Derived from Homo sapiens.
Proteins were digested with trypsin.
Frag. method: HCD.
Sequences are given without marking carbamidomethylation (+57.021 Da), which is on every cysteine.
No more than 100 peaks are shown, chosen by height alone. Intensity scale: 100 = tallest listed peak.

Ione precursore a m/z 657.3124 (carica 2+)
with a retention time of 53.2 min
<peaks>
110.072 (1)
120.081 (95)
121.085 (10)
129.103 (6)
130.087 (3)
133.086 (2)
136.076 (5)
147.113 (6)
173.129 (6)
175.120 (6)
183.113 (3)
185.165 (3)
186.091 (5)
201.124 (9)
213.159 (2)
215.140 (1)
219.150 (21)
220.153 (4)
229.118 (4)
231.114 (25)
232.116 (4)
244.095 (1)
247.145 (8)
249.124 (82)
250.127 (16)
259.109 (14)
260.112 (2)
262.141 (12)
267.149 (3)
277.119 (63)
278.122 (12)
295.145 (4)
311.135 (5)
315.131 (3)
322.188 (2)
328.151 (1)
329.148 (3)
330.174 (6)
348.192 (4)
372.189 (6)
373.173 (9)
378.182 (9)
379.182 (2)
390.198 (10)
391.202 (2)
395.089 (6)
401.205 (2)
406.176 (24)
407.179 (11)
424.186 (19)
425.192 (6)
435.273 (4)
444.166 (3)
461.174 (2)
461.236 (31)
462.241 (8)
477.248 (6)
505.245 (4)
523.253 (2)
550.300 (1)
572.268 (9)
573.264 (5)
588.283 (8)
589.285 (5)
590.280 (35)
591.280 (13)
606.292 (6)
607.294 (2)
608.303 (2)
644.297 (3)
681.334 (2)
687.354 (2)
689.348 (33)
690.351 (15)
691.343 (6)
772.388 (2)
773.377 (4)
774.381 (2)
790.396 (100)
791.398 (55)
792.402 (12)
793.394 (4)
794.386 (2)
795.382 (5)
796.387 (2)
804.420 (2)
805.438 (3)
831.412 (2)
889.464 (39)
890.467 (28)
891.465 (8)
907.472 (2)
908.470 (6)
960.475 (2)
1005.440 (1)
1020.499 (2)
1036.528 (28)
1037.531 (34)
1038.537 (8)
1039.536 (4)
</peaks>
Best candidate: EFFVTVEAQDK with an M+1 precursor, high, 90%
Theoretical neutral mass: 1311.6347 Da; Explained intensity: 85%; From protein: Protocadherin alpha-C2 (PCDHAC2, Q9Y5I4); Residues: 544-554; Organism: Homo sapiens
Labelled peaks:
mz,ion
120.08,Imm-F
121.09,Imm-F M+1
129.10,y1-H2O+
130.09,y1-NH3+
147.11,y1+
173.13,int. VT-CO
183.11,int. VT-H2O
201.12,int. VT
219.15,int. FV-CO
220.15,int. FV-CO M+1
229.12,int. VE
244.10,int. QD
247.15,int. FV
249.12,a2+
250.13,a2+ M+1
259.11,b2-H2O+
260.11,b2-H2O+ M+1
262.14,y2+
267.15,int. FF-CO
277.12,b2+
278.12,b2+ M+1
295.15,int. FF
311.14,int. EAQ-H2O
315.13,int. AQD
329.15,int. EAQ
348.19,int. FVT
372.19,y3-H2O+
373.17,y3-NH3+
390.20,y3+
391.20,y3+ M+1
401.21,int. TVEA
406.18,b3-H2O+
407.18,b3-H2O+ M+1
424.19,b3+
425.19,b3+ M+1
461.24,y4+
462.24,y4+ M+1
505.25,b4-H2O+
523.25,b4+
572.27,y5-H2O+
590.28,y5+
591.28,y5+ M+1
606.29,b5-H2O+
607.29,b5-H2O+ M+1
689.35,y6+
690.35,y6+ M+1
772.39,y7-H2O+
790.40,y7+
791.40,y7+ M+1
792.40,y7+ M+2
889.46,y8+
890.47,y8+ M+1
891.47,y8+ M+2
1036.53,y9+
1037.53,y9+ M+1
1038.54,y9+ M+2
1039.54,y9+ M+3